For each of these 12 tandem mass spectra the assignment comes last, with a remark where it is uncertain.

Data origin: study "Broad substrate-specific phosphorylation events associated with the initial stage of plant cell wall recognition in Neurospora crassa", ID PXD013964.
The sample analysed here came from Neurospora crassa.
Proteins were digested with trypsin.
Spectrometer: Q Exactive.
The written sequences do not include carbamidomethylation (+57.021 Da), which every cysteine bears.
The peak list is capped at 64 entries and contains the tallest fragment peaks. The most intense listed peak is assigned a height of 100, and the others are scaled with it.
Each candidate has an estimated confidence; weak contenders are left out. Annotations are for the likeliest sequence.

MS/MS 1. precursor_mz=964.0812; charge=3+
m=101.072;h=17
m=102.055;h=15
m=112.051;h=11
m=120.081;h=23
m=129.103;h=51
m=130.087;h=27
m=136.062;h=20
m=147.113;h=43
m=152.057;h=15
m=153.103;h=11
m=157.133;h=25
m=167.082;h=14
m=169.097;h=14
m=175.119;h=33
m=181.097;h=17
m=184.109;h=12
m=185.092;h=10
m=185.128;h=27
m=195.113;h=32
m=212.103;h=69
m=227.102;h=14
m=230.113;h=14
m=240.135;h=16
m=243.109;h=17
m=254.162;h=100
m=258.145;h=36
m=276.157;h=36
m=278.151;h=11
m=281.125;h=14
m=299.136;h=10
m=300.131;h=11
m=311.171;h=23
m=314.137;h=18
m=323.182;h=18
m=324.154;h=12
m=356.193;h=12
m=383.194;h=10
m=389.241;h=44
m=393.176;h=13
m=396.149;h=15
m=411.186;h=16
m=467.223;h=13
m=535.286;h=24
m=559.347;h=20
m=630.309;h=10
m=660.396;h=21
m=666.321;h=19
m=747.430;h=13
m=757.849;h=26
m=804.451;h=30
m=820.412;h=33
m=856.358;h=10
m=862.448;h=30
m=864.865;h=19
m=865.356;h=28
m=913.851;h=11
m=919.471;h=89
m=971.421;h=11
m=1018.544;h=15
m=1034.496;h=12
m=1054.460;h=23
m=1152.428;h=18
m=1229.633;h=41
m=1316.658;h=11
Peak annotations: imm Q = 101.072, imm E = 102.055, y1 = 175.119, b2 = 254.162, internal-SPN-H2O = 281.125, internal-SPN = 299.136, internal-PNV = 311.171, internal-PES = 314.137, b3-H2O = 323.182, internal-PPE = 324.154, internal-PPES = 411.186, y5 = 535.286, y6 = 666.321, y16++ = 820.412, y8 = 862.448, y9 = 919.471, b10-H3PO4 = 971.421, y10 = 1018.544, b11-H3PO4 = 1152.428, y12 = 1229.633, y13 = 1316.658
Possible identities:
1. RPSGGS[Phospho]MMGQT[Phospho]PPESPNVGPVMGTTTR as its M+1 isotope, about even, 50%
2. RPS[Phospho]GGSMMGQT[Phospho]PPESPNVGPVMGTTTR as its M+1 isotope, about even, 40%
Taxon: Neurospora crassa

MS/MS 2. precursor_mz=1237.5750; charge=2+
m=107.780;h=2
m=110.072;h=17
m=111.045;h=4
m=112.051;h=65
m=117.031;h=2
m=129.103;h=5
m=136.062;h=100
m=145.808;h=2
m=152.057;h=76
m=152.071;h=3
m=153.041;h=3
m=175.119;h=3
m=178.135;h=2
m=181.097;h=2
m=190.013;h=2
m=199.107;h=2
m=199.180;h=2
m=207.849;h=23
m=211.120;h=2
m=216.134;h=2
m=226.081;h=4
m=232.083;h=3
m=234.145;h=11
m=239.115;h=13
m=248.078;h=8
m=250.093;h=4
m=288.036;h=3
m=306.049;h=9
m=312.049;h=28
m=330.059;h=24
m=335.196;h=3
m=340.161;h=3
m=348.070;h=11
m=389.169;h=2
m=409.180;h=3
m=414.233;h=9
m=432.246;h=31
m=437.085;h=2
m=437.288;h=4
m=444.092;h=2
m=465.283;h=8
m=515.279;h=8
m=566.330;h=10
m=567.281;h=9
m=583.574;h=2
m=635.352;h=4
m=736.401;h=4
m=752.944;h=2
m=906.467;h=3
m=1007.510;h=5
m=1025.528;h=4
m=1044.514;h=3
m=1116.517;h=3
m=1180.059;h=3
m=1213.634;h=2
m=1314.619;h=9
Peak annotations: imm H = 110.072, y1-H2O = 129.103, a2 = 199.180, y2-H2O = 216.134, y2 = 234.145, y3 = 335.196, y4-H2O = 414.233, y4 = 432.246, a4 = 437.288, b4 = 465.283, y5-H3PO4 = 515.279, b5 = 566.330, b6-H2O = 635.352, b7-H2O = 736.401, b10-H2O = 1025.528
Possible identities:
1. LITHTSTSTTPTPSSSSSST[Phospho]PTSK as its M+1 isotope, about even, 50%
2. LITHTSTSTTPTPSSSSSS[Phospho]TPTSK as its M+1 isotope, less likely, 5%
3. LITHTSTSTTPTPSSSS[Phospho]SSTPTSK as its M+1 isotope, less likely, 5%
4. LITHTSTSTTPTPSSS[Phospho]SSSTPTSK as its M+1 isotope, less likely, 5%

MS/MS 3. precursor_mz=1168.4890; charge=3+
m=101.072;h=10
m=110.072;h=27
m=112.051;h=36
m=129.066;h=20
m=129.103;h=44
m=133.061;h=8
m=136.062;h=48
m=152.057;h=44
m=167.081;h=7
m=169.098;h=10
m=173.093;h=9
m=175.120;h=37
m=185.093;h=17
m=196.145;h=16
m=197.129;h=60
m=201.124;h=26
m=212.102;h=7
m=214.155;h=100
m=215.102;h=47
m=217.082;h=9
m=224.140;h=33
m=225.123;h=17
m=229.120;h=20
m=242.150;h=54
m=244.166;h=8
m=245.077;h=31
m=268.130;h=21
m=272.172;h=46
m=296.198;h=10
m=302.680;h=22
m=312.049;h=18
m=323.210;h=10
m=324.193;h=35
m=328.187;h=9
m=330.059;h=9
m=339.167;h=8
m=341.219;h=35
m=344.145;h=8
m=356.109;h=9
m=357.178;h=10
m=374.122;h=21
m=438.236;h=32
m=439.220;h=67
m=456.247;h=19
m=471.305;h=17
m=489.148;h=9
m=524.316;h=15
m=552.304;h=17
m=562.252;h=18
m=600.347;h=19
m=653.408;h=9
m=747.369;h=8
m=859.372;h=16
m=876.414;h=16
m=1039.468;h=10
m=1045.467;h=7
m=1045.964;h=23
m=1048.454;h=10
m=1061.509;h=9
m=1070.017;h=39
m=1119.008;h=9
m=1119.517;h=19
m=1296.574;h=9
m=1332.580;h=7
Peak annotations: a1 = 101.072, y1 = 133.061, internal-PS-H2O = 167.081, internal-TA = 173.093, internal-PS = 185.093, internal-DI-CO = 201.124, a2 = 214.155, internal-VD = 215.102, b2-H2O = 224.140, b2-NH3 = 225.123, internal-DI = 229.120, b2 = 242.150, y2-NH3 = 245.077, b3-H2O = 323.210, b3-NH3 = 324.193, internal-LVD = 328.187, b3 = 341.219, internal-DID = 344.145, internal-DEE-H2O = 356.109, internal-PSTA = 357.178, internal-DEE = 374.122, b4-H2O = 438.236, b4-NH3 = 439.220, b4 = 456.247, internal-DEED = 489.148, b5-NH3 = 552.304, y5 = 562.252, y7 = 747.369, y8-NH3 = 859.372, y8 = 876.414, b9-H2O = 1039.468, y22-H3PO4++ = 1045.964, y10 = 1048.454, b11-H2O = 1296.574, y14-H3PO4 = 1332.580
Possible identities:
1. QLVDIDEEDEQPSTATTAEGS[Phospho]GTGDEGKKDGEN as its M+1 isotope, about even, 40%
2. QLVDIDEEDEQPSTATTAEGSGT[Phospho]GDEGKKDGEN as its M+1 isotope, less likely, 35%
3. QLVDIDEEDEQPS[Phospho]TATTAEGSGTGDEGKKDGEN as its M+1 isotope, less likely, 5%
4. QLVDIDEEDEQPSTATT[Phospho]AEGSGTGDEGKKDGEN as its M+1 isotope, less likely, 5%

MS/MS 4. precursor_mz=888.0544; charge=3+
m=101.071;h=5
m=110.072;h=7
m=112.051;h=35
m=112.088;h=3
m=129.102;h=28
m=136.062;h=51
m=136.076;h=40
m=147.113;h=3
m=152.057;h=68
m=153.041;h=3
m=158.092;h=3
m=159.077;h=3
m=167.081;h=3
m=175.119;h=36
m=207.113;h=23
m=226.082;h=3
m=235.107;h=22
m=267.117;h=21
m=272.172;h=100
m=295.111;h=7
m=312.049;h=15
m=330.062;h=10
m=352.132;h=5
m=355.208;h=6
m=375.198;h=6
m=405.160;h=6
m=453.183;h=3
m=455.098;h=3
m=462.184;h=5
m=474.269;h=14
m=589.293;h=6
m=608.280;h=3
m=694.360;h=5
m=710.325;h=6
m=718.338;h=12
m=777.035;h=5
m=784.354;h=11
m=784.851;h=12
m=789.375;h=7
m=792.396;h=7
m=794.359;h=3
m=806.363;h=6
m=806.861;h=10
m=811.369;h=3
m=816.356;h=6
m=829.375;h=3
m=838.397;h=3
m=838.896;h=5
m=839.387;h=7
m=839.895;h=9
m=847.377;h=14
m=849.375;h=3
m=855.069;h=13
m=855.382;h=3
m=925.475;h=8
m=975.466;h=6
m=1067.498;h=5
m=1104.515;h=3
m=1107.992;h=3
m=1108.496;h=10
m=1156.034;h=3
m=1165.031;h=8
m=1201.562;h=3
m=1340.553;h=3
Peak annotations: imm Q = 101.071, imm R-NH3 = 112.088, imm Y = 136.076, y1-NH3 = 158.092, y1 = 175.119, a2 = 207.113, b2 = 235.107, y3 = 375.198, y4 = 474.269, y5 = 589.293, y10-NH3++ = 608.280, y6 = 718.338, b7 = 792.396, b14-H3PO4++ = 794.359, y7-H2O = 829.375, y7 = 847.377, y8 = 975.466, y9 = 1104.515, y19-H3PO4++ = 1107.992, y19-H3PO4++ isotope = 1108.496, b11-H3PO4 = 1201.562
Possible identities:
1. YALNSSRPS[Phospho]QDEQEKEEDVAER as its M+2 isotope, more likely than not, 80%
2. YALNS[Phospho]SRPSQDEQEKEEDVAER as its M+2 isotope, less likely, 10%
3. YALNSS[Phospho]RPSQDEQEKEEDVAER as its M+2 isotope, less likely, 5%
Taxon: Neurospora crassa

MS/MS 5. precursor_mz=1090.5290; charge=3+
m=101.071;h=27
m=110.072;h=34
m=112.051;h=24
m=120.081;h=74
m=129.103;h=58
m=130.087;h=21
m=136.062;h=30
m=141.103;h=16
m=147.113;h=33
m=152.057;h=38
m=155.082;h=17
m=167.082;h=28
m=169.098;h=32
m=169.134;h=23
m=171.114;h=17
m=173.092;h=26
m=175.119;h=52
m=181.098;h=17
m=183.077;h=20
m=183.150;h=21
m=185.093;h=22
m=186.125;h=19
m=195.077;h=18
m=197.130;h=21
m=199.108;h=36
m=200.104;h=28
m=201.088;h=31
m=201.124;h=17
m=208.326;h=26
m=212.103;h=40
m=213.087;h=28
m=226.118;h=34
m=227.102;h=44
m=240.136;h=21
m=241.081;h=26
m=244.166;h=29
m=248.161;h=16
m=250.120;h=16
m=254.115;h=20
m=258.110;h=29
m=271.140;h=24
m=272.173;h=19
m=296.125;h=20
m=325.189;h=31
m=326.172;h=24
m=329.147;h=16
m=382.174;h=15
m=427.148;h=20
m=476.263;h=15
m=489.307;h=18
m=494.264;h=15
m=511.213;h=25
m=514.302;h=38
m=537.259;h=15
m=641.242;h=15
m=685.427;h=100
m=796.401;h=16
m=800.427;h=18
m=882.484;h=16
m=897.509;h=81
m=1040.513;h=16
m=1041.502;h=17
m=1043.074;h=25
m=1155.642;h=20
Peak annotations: imm Q = 101.071, y1-H2O = 129.103, y1-NH3 = 130.087, y1 = 147.113, a2 = 173.092, b2-H2O = 183.077, b2 = 201.088, y2 = 248.161, b3-H2O = 254.115, internal-AAQ = 271.140, internal-PVQ = 325.189, internal-PEV = 326.172, internal-AQE = 329.147, b4-H2O = 382.174, y4 = 489.307, b5-H2O = 511.213, y6 = 685.427, y8 = 897.509
Possible identities:
1. EAAQELEEEPARDVNVVS[Phospho]PEVPDPVQLTK as its M+1 isotope, about even, 55%

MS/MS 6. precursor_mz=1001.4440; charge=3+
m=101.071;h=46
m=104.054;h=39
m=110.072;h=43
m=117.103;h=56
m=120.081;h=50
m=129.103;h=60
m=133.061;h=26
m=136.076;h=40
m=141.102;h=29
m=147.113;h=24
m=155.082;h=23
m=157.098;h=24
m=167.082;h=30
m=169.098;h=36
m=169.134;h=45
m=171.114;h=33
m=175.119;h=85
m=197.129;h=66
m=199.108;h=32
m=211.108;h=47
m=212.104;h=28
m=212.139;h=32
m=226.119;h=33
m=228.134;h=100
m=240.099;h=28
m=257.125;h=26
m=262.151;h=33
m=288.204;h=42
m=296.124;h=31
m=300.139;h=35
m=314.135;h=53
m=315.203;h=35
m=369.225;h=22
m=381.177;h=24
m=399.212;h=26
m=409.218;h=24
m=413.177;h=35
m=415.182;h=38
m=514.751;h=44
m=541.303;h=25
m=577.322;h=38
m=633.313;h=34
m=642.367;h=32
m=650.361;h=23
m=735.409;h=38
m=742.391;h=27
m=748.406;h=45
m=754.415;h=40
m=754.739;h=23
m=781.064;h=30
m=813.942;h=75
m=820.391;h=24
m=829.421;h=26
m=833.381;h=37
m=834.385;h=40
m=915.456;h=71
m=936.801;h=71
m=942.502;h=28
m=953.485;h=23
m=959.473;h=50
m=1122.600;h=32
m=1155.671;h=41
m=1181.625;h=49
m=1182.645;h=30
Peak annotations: imm Q = 101.071, imm H = 110.072, imm F = 120.081, y1 = 175.119, y2 = 262.151, y3 = 409.218, y9-H3PO4++ = 514.751, y5 = 633.313, b7 = 742.391, b8 = 829.421, b9 = 942.502, y8 = 959.473, b12-H3PO4 = 1181.625
Possible identities:
1. ERGNTLASIAS[Phospho]VPSNNPSS[Phospho]PTQSHFSR as its M+1 isotope, about even, 45%
2. ERGNTLASIASVPSNNPS[Phospho]S[Phospho]PTQSHFSR as its M+1 isotope, less likely, 25%
3. ERGNTLASIAS[Phospho]VPS[Phospho]NNPSSPTQSHFSR as its M+1 isotope, less likely, 5%
4. ERGNTLASIASVPS[Phospho]NNPSS[Phospho]PTQSHFSR as its M+1 isotope, less likely, 5%

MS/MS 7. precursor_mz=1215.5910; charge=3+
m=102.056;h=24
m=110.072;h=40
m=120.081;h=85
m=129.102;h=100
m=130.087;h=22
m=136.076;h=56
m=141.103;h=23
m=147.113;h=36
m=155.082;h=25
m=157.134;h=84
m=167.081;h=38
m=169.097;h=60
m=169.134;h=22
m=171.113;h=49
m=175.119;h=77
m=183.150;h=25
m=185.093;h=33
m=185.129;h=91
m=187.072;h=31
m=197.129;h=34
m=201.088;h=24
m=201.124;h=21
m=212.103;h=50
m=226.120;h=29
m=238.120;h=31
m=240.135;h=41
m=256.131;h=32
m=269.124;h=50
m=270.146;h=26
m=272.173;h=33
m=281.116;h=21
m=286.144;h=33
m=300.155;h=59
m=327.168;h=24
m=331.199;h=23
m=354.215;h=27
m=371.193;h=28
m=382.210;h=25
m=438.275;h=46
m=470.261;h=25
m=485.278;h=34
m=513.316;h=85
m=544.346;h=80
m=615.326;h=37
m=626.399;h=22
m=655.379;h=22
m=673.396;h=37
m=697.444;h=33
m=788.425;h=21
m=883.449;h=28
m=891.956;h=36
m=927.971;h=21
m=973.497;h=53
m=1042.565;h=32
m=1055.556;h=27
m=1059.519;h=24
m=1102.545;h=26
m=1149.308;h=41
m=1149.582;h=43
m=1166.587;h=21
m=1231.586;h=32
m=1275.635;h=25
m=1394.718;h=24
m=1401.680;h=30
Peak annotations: imm E = 102.056, y1-H2O = 129.102, y1-NH3 = 130.087, y1 = 147.113, a2 = 157.134, b2 = 185.129, internal-PSA-H2O = 238.120, internal-AAP = 240.135, internal-PSA = 256.131, internal-PNG = 269.124, internal-PAT = 270.146, internal-LGE = 300.155, internal-PSAA = 327.168, internal-PNGL = 382.210, y5 = 544.346, y6-H2O = 655.379, y6 = 673.396, y7 = 788.425, y18-NH3++ = 883.449, y18++ = 891.956, y10 = 973.497, y11 = 1102.545, y12 = 1231.586, y14 = 1401.680
Possible identities:
1. ALLGEVEGLS[Phospho]LEDQPSAAPNGLGLEEGGADEPATKK as its M+2 isotope, about even, 55%
2. ALLGEVEGLSLEDQPS[Phospho]AAPNGLGLEEGGADEPATKK as its M+2 isotope, less likely, 30%
Taxon: Neurospora crassa

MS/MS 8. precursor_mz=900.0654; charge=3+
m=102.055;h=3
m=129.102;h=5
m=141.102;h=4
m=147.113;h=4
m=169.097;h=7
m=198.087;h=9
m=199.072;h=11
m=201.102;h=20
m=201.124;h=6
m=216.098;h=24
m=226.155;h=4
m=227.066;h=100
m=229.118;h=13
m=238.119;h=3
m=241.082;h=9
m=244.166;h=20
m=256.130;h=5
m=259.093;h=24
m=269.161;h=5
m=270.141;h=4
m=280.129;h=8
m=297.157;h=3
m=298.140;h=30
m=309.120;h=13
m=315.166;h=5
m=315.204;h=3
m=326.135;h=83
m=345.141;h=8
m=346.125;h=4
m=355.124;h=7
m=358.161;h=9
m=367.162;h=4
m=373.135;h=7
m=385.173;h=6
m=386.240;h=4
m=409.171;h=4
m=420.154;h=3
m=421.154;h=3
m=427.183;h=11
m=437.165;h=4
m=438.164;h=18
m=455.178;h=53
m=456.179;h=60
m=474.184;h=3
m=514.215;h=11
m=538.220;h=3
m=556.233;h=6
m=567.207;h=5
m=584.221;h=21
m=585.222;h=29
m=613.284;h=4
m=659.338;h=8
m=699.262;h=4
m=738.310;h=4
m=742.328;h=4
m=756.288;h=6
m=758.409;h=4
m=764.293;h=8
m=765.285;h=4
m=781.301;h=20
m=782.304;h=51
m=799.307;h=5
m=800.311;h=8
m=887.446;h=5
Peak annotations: no ion series assigned
Possible identities: not identified

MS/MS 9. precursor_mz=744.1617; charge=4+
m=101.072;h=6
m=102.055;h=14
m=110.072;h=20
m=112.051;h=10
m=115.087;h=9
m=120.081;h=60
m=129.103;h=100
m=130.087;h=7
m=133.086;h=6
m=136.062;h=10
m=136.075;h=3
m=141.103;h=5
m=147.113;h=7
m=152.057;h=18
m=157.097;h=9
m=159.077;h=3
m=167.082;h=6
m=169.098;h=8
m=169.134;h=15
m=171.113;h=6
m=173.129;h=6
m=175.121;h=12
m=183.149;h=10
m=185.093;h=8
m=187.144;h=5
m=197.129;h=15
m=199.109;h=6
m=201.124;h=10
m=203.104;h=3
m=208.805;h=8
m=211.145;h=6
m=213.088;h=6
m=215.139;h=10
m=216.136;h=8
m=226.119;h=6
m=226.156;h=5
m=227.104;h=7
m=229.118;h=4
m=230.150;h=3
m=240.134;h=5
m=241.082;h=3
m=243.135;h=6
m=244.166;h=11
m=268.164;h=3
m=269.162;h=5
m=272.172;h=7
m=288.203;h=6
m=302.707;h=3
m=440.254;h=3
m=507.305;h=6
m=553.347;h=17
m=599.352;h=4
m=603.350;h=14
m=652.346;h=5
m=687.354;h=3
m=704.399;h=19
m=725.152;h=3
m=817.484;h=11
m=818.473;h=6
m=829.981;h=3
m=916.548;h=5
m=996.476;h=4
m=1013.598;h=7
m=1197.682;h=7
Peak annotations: y1-H2O = 129.103, y1-NH3 = 130.087, y1 = 147.113, b3-H2O++ = 157.097, b2-H2O = 185.093, b2 = 203.104, y2-H2O = 226.156, y4++ = 230.150, y2 = 244.166, internal-PLG = 268.164, y10++ = 507.305, y12++ = 599.352, y6 = 603.350, y7-NH3 = 687.354, y7 = 704.399, y8 = 817.484, y9 = 916.548, y10 = 1013.598, y12 = 1197.682
Possible identities:
1. TTKPLGSSLNKKPAS[Phospho]LAPSPVITGSSKPK as its M+2 isotope, about even, 40%
2. TTKPLGS[Phospho]SLNKKPASLAPSPVITGSSKPK as its M+2 isotope, less likely, 20%
3. TTKPLGSS[Phospho]LNKKPASLAPSPVITGSSKPK as its M+2 isotope, less likely, 15%
4. TT[Phospho]KPLGSSLNKKPASLAPSPVITGSSKPK as its M+2 isotope, less likely, 5%
Taxon: Neurospora crassa

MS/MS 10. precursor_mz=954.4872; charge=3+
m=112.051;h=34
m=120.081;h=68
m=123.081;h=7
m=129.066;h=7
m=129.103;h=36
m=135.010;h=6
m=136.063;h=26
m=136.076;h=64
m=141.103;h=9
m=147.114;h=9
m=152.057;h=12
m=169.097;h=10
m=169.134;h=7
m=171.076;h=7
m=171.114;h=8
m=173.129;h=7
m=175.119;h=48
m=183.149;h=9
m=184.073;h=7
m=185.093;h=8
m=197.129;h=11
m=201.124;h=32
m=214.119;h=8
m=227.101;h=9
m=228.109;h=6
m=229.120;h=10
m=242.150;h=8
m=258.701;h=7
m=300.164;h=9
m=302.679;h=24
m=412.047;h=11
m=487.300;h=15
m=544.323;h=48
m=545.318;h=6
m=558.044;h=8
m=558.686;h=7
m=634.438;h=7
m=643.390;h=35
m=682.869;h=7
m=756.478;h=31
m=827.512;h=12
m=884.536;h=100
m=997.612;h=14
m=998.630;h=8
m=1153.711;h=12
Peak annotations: imm F = 120.081, internal-GA = 129.066, imm Y = 136.076, internal-LG = 171.114, y1 = 175.119, internal-PS = 185.093, a2 = 201.124, internal-GVG = 214.119, b2 = 229.120, internal-ALG = 242.150, y3-NH3 = 300.164, y5 = 487.300, y6 = 544.323, y7 = 643.390, y8 = 756.478, y9 = 827.512, y10 = 884.536, y11 = 997.612, y13 = 1153.711
Possible identities:
1. DLYSSTFS[Phospho]PSTTALGVGVLGAIVGGLAAR as its M+1 isotope, less likely, 35%
2. DLYS[Phospho]STFSPSTTALGVGVLGAIVGGLAAR as its M+1 isotope, less likely, 15%
3. DLYSS[Phospho]TFSPSTTALGVGVLGAIVGGLAAR as its M+1 isotope, less likely, 15%
4. DLY[Phospho]SSTFSPSTTALGVGVLGAIVGGLAAR as its M+1 isotope, less likely, 10%

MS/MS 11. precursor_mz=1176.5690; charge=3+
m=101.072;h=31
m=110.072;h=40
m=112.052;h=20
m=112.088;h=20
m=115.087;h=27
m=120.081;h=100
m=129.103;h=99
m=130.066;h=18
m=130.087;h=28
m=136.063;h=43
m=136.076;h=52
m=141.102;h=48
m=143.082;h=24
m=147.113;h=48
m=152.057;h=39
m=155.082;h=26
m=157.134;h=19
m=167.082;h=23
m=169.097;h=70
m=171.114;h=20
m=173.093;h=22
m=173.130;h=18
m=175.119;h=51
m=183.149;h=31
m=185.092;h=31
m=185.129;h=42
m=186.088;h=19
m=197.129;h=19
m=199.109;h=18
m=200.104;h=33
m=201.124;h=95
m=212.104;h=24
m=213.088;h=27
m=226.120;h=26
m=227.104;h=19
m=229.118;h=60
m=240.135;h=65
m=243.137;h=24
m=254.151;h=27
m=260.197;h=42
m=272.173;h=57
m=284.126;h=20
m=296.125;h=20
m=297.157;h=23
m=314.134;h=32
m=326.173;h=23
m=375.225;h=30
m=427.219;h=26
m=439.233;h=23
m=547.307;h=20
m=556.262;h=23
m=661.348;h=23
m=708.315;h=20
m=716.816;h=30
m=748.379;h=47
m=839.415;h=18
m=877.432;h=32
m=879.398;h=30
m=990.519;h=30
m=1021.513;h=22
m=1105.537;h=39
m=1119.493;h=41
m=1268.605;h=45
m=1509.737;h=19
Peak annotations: imm Q = 101.072, imm R-NH3 = 112.088, y1-H2O = 129.103, y1-NH3 = 130.087, imm Y = 136.076, y1 = 147.113, a2 = 157.134, b2 = 185.129, internal-AGA = 200.104, y2 = 260.197, internal-PSE-H2O = 296.125, internal-PSE = 314.134, y3 = 375.225, internal-PSEL = 427.219, b5-H3PO4 = 439.233, y5 = 547.307, internal-PSELE = 556.262, y6 = 661.348, b13++ = 716.816, y7 = 748.379, b16-H3PO4++ = 839.415, y8 = 877.432, b16-H2O++ = 879.398, y9 = 990.519, b10-H3PO4 = 1021.513, y10 = 1105.537, b10 = 1119.493, y11 = 1268.605, y14 = 1509.737
Possible identities:
1. IAANS[Phospho]PSRQNPSELETAVAGALYDLESNTADLK as its M+2 isotope, highly likely, 90%
2. IAANSPS[Phospho]RQNPSELETAVAGALYDLESNTADLK as its M+2 isotope, less likely, 5%
Modifications: phosphorylation on S5
Bond coverage: 14 of 32
Taxon: Neurospora crassa

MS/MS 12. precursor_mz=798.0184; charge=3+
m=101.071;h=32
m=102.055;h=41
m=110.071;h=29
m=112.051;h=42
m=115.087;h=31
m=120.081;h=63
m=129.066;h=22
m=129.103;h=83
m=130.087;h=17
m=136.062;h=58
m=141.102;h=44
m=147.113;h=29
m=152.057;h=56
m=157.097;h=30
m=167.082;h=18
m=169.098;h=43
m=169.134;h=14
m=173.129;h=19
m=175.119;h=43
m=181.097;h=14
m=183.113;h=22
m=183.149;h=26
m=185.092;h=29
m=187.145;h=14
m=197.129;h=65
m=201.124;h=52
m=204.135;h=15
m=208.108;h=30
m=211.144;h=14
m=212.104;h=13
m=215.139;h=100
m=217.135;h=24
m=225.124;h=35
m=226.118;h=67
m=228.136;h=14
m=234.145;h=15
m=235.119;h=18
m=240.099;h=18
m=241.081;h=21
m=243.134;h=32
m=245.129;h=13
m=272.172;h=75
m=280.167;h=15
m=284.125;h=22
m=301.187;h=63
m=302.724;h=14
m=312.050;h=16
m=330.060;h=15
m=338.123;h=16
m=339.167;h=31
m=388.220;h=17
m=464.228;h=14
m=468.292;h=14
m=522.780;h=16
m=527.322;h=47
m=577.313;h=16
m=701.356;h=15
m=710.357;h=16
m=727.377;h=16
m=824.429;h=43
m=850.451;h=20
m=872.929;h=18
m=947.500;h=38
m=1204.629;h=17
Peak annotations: imm Q = 101.071, a1 = 102.055, imm H = 110.071, imm F = 120.081, y1-H2O = 129.103, y1-NH3 = 130.087, y1 = 147.113, y2 = 204.135, a2 = 215.139, b2-H2O = 225.124, b2 = 243.134, y3 = 301.187, b3-H2O = 339.167, y4 = 388.220, y7 = 727.377, y8 = 824.429, y12-H3PO4 = 1204.629
Possible identities:
1. ELNPFSS[Phospho]PHPTLS[Phospho]PPNQSPGK as its M+1 isotope, about even, 50%
2. ELNPFS[Phospho]SPHPTLS[Phospho]PPNQSPGK as its M+1 isotope, less likely, 20%
3. ELNPFSS[Phospho]PHPT[Phospho]LSPPNQSPGK as its M+1 isotope, less likely, 5%